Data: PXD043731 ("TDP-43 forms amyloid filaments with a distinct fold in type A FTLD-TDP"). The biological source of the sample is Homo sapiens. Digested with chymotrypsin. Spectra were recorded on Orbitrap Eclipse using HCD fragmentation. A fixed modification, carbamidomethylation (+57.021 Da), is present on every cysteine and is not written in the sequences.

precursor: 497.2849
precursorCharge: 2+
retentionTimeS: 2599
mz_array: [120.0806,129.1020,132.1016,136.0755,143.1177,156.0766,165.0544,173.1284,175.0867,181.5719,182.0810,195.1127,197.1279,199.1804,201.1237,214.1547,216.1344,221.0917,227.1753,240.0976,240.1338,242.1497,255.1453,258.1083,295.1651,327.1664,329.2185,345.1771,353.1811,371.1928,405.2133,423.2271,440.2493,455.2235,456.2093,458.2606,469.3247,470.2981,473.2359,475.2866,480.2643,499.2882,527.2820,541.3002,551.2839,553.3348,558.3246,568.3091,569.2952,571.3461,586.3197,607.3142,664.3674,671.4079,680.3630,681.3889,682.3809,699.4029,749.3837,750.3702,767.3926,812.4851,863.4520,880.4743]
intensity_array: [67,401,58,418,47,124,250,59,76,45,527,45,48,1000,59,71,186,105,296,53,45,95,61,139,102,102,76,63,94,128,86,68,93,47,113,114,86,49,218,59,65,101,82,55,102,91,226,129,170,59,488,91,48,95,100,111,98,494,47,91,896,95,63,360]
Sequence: ILSKEQLY
Estimated probability: 0.99
Elemental formula: C46H76N10O14 | Theoretical neutral mass: 992.5542 Da | Precursor error: +1.0 ppm | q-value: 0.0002 | Measured neutral mass: 992.555 Da
Assigned peaks:
| m/z | ion |
|---|---|
| 136.08 | imm Y |
| 173.13 | int. LS-CO |
| 182.08 | y_1 |
| 199.18 | a_2 |
| 201.12 | int. LS |
| 214.15 | int. QL-CO |
| 216.13 | int. SK |
| 227.18 | b_2 |
| 240.10 | int. EQ-H2O |
| 242.15 | int. QL |
| 258.11 | int. EQ |
| 295.17 | y_2 |
| 327.17 | int. SKE-H2O |
| 329.22 | int. LSK |
| 345.18 | int. SKE |
| 353.18 | int. EQL-H2O |
| 371.19 | int. EQL |
| 405.21 | y_3-H2O |
| 423.23 | y_3 |
| 458.26 | int. LSKE |
| 473.24 | int. SKEQ |
| 499.29 | int. KEQL |
| 553.33 | b_5-H2O |
| 571.35 | b_5 |
| 671.41 | a_6 |
| 680.36 | y_5 |
| 681.39 | b_6-H2O |
| 682.38 | b_6-NH3 |
| 699.40 | b_6 |
| 749.38 | y_6-H2O |
| 750.37 | y_6-NH3 |
| 767.39 | y_6 |
| 812.49 | b_7 |
| 863.45 | y_7-NH3 |
| 880.47 | y_7 |